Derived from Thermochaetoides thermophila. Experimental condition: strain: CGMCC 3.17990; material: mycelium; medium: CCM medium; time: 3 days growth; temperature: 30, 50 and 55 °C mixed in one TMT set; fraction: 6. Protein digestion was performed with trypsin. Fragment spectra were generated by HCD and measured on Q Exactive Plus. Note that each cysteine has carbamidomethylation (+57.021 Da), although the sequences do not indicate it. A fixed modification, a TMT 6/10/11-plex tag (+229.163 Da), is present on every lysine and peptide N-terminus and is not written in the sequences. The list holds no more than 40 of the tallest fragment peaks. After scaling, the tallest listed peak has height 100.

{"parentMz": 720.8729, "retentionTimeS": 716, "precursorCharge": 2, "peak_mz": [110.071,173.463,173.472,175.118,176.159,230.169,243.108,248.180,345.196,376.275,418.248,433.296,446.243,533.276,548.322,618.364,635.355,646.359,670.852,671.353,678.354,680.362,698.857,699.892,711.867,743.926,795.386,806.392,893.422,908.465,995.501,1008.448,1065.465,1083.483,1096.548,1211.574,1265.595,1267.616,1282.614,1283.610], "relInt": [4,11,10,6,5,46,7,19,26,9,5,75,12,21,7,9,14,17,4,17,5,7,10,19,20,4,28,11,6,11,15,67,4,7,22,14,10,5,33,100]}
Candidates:
1. DTSICSDGK (prob. 0.99)
PTMs: only the fixed ones
Elemental formula: C53[13C]8H103N13[15N]2O22S
Share of listed intensity explained: 59%
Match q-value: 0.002
Protein match: Glucanase (CTHT_0031000, G0S477)
Protein positions: 75-83
Neutral mass: 1439.731 Da
Order not fixed by the main ion series: none
Annotated peaks: {"tag ion": 230.169, "b(1)": 345.196, "y(1)": 376.275, "a(2)": 418.248, "y(2)": 433.296, "b(2)": 446.243, "b(3)": 533.276, "y(3)": 548.322, "a(4)": 618.364, "y(4)": 635.355, "b(4)": 646.359, "precursor-H2O^2": 711.867, "y(5)": 795.386, "b(5)": 806.392, "b(6)": 893.422, "y(6)": 908.465, "y(7)": 995.501, "b(7)": 1008.448, "b(8)": 1065.465, "y(8)": 1096.548}